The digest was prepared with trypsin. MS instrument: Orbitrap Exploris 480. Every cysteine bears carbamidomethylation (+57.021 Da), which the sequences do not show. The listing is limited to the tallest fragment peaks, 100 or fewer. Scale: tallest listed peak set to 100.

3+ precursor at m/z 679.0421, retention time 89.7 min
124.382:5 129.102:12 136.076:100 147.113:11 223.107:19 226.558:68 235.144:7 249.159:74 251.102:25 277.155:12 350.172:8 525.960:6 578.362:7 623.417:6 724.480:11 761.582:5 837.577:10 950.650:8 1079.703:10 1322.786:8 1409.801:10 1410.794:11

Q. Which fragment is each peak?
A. 129.102 y1-H2O+ | 136.076 Imm-Y | 147.113 y1+ | 223.107 internal SY-CO | 249.159 a2+ | 251.102 internal SY | 277.155 b2+ | 350.172 internal SYV | 623.417 y5+ | 724.480 y6+ | 950.650 y8+ | 1079.703 y9+ | 1322.786 y11+ | 1409.801 y12+ | 1410.794 y12+ iso1

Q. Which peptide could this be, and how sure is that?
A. YISYVSNEEIITHLLIK 99%

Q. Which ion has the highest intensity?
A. m/z 136.076 is labelled Imm-Y, which refers to the immonium ion of tyrosine.

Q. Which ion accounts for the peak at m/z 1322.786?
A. The signal at m/z 1322.786 is annotated y11+: the last 11 residues (NEEIITHLLIK), charge 1+.